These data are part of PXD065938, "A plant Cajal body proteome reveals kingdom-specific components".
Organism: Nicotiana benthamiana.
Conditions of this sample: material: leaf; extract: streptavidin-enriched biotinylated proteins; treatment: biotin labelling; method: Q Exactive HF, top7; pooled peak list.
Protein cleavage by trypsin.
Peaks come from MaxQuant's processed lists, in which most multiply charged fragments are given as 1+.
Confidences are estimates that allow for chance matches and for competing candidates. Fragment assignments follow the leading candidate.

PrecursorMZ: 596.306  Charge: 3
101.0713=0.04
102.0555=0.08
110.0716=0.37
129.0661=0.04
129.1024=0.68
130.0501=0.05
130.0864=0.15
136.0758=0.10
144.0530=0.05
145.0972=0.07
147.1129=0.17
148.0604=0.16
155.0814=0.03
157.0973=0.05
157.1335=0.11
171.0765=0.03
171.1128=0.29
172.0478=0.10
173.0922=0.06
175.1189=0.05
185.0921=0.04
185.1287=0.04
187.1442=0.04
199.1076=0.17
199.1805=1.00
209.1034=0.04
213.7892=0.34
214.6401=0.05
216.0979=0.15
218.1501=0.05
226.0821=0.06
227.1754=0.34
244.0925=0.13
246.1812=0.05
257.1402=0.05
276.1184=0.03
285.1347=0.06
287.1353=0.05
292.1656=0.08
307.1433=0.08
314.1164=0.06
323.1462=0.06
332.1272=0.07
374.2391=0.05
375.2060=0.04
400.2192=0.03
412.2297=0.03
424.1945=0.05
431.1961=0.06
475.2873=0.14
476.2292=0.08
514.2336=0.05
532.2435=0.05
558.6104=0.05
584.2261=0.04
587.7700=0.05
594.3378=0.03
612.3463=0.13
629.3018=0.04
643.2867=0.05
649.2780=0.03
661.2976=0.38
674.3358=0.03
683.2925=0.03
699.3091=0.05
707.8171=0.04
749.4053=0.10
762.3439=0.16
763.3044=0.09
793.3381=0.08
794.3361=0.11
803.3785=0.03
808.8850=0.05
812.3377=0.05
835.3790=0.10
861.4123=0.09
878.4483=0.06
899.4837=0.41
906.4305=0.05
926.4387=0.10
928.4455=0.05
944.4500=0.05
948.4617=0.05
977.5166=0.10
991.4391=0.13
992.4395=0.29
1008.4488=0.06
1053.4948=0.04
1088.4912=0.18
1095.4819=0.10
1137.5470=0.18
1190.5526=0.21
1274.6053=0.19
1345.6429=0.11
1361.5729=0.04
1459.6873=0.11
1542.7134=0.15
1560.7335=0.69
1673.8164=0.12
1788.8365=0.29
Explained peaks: 147.1129 y1, 246.1812 y2, 374.2391 y3, 475.2873 y4, 612.3463 y5, 749.4053 y6, 375.2060 y6 2+, 878.4483 y7, 977.5166 y8, 1137.5470 y9, 1274.6053 y10, 1345.6429 y11, 1459.6873 y12, 1560.7335 y13, 1673.8164 y14, 558.6104 y14 3+, 227.1754 b2, 129.1024 y1-H2O, 130.0864 y1-NH3, 594.3378 y5-H2O, 1542.7134 y13-H2O, 199.1805 a2, 287.1353 internal TNA, 323.1462 internal NAH, 400.2192 internal LTNA, 424.1945 internal TNAH, 101.0713 Q immonium, 102.0555 E immonium, 110.0716 H immonium
Best candidate: LLTNAHC(cam)VEHHTQVK
Estimated confidence: 0.99
Calculated monoisotopic mass: 1785.8944 Da
Share of listed intensity explained: 45%
Backbone bonds with an ion: 14 of 14
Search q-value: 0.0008
Neutral mass: 1785.896 Da